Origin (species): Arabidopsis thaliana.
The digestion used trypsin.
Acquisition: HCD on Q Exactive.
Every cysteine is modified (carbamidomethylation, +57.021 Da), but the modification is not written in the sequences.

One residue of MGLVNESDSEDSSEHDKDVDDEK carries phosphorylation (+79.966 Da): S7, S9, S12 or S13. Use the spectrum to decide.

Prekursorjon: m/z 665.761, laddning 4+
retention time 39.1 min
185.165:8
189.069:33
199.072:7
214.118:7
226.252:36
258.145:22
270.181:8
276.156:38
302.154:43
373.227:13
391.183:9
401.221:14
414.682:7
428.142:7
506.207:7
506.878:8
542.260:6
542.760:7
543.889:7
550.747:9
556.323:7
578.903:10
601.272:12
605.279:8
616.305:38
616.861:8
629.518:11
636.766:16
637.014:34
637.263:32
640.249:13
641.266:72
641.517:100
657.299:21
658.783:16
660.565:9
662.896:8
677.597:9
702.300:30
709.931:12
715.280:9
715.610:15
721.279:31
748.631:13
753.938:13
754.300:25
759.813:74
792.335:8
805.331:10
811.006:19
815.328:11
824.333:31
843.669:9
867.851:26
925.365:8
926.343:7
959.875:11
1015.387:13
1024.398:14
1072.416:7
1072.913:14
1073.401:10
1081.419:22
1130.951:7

The ion evidence from y15+++ at 578.903, y15++ at 867.851 and y16++ at 925.365 matches a modified S7 and not a modification on S9. y13++ at 759.813, y14++ at 824.333 and y15++ at 867.851 can be explained by S7 but not by S12. The assignment to S7 agrees with y13++ at 759.813, y14++ at 824.333 and y15++ at 867.851, while the assignment to S13 does not. The residue carrying it is S7: MGLVNES[Phospho]DSEDSSEHDKDVDDEK.

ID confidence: very high
Peak assignments: 641.52 is p-H3PO4++++ iso1; 759.81 is y13++; 641.27 is p-H3PO4++++; 302.15 is b3; 276.16 is y2; 189.07 is b2; 824.33 is y14++; 702.30 is y12++; 867.85 is y15++; 258.15 is y2-H2O; 1081.42 is y19-H3PO4++; 658.78 is y11++; 1024.40 is y18-H3PO4++; 401.22 is b4; 753.94 is y19+++; 373.23 is a4; 815.33 is y14-H2O++; 959.88 is y17-H3PO4++; 578.90 is y15+++; 391.18 is y3; 550.75 is y9++; 843.67 is y22+++; 270.18 is GLV internal; 925.37 is y16++; 605.28 is y5; 506.88 is y13+++; 506.21 is y4; 214.12 is VN internal; 1130.95 is y20-H3PO4++